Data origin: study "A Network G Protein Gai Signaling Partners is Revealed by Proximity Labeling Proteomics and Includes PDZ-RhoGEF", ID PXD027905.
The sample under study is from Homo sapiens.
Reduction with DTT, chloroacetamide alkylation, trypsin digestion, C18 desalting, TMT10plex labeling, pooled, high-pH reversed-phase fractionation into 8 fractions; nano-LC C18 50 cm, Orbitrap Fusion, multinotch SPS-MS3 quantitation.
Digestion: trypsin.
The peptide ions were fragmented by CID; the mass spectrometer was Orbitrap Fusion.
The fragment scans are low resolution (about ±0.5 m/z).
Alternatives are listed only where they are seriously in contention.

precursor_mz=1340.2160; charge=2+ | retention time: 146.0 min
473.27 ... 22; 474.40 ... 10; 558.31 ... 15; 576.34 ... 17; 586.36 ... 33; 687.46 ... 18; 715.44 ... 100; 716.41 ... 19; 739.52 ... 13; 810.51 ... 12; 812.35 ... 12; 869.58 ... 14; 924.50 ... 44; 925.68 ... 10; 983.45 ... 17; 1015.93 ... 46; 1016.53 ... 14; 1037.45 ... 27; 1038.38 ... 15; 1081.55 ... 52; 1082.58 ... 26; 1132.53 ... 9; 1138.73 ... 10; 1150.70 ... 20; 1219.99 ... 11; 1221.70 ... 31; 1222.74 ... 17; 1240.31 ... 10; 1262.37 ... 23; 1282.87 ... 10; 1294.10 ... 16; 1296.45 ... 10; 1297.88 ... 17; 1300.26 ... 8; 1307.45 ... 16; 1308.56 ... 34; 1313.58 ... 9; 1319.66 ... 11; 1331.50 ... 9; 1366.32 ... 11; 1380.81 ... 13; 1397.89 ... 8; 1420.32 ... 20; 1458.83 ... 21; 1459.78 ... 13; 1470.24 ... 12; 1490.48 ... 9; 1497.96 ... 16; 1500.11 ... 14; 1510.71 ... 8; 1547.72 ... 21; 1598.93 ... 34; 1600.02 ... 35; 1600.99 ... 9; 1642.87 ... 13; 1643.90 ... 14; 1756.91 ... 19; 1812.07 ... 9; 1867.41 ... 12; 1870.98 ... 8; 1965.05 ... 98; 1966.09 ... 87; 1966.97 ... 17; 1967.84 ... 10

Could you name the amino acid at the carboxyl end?
That is lysine (K).

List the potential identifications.
[TMT6plex]-DAGIEPGPDTYLALLNAYAEK[TMT6plex] [0.99]

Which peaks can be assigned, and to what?
b(3) 473.27
a(4) or y(3)-H2O 558.31
y(3) 576.34
b(4) 586.36
a(5) 687.46
b(5) 715.44
b(5) isotope 716.41
y(4) 739.52
y(5) 810.51
b(6) 812.35
b(7) 869.58
y(6) 924.50
y(6) isotope 925.68
y(7) 1037.45
y(7) isotope 1038.38
b(9) 1081.55
b(9) isotope 1082.58
y(19)++ or y(8)-H2O 1132.53
y(8) 1150.70
y(9) 1221.70
y(9) isotope 1222.74
prec-H2O++ 1331.50
b(12) 1458.83
b(12) isotope 1459.78
y(11) 1497.96
y(12) 1598.93
y(12) isotope 1600.02
b(14) 1642.87
b(14) isotope 1643.90
y(16) 1965.05
y(16) isotope 1966.09

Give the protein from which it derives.
Leucine-rich PPR motif-containing protein, mitochondrial (LRPPRC, P42704), residues 260 to 280.